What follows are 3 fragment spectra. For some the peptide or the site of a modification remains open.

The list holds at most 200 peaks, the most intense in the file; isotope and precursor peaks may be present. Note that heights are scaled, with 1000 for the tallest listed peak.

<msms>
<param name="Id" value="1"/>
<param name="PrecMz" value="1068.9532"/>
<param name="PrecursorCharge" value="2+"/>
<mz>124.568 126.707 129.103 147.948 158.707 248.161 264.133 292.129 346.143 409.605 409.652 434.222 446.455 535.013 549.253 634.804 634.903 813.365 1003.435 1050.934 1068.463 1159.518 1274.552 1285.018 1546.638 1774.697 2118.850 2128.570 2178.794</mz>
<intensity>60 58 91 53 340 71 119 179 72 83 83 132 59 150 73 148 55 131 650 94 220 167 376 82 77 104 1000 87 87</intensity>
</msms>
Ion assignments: y2+ at 248.161; y17++ at 1003.435; b15+ at 1774.697; y1-H2O+ at 129.103
Candidate: MHDEC[Carbamidomethyl]TPQQTMSSIQDTK
Estimated confidence: tentative
Precursor neutral mass: 2135.892 Da

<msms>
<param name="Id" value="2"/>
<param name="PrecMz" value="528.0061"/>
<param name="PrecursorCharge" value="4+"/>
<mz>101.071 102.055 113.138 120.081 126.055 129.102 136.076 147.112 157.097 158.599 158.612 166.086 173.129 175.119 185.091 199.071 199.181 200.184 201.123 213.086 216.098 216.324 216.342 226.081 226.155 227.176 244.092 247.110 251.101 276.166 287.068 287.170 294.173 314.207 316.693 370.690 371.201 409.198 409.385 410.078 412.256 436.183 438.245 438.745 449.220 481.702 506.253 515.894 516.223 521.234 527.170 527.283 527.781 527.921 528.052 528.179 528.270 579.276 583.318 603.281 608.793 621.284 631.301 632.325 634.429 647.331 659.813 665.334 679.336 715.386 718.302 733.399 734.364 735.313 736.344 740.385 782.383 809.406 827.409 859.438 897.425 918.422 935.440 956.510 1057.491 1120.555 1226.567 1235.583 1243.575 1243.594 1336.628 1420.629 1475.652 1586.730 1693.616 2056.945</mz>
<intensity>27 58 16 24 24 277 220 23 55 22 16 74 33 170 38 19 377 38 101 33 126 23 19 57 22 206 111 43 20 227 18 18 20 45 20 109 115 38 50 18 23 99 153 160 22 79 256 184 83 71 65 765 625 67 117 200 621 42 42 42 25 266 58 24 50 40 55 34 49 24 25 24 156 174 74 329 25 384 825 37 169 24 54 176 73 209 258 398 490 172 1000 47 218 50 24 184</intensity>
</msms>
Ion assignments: y1+ at 175.119; y2+ at 276.166; y4+ at 506.253; y5+ at 621.284; y8+ at 935.440; b2+ at 244.092; b12++ at 631.301; y6-NH3+ at 718.302; y8-NH3+ at 918.422; y14-NH3++ at 782.383; b2-H2O+ at 226.081; b7-H2O+ at 736.344; b10-H2O+ at 1057.491; b11-NH3++ at 579.276; b12-H2O+ at 1243.594; b13-NH3++ at 679.336; b15-NH3+ at 1586.730; a1+ at 101.071; a2+ at 216.098; imm(E) at 102.055
Candidate: QDGPMPKPHSVSLNDTETR
Estimated confidence: fairly confident
Modifications: none
Precursor mass error: -0.2 ppm
Intensity explained: 15%
Cleavages seen: 7 of 18
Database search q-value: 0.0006
Source protein: Vesicle-associated membrane protein-associated protein A (VAPA, Q9P0L0)
Precursor neutral mass: 2107.995 Da

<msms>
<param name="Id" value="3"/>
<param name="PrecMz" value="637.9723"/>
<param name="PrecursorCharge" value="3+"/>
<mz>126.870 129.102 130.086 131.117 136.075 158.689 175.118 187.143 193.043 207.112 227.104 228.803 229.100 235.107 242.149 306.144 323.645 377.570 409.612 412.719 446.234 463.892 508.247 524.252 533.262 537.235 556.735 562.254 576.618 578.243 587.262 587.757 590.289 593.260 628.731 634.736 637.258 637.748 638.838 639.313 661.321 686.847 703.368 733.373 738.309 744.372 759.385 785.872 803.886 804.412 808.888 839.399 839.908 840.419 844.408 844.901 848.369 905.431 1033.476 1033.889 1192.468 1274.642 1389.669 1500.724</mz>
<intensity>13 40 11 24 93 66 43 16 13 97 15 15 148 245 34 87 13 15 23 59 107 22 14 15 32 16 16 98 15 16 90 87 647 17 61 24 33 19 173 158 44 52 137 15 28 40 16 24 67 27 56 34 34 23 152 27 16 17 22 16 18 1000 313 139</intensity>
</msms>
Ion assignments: y1+ at 175.118; y4+ at 446.234; y5+ at 533.262; y6+ at 590.289; y7+ at 703.368; y8+ at 804.412; y16++ at 803.886; y17++ at 839.399; b2+ at 235.107; b3+ at 306.144; y11-H2O++ at 524.252; a2+ at 207.112; imm(Y) at 136.075; y17++ isotope at 839.908
Candidate: YAAPDKNSSSSTIGSPSSR
Estimated confidence: fairly confident
Modifications: none
Precursor mass error: -1.0 ppm
Intensity explained: 33%
Cleavages seen: 8 of 18
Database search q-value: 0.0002
Source protein: Intermembrane lipid transfer protein VPS13D (VPS13D, Q5THJ4)
Precursor neutral mass: 1910.895 Da

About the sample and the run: The analysed material came from Homo sapiens. The proteins underwent trypsin digestion. The mass spectrometer was Q Exactive Plus. Note that fragments of known charge are reported as if singly charged.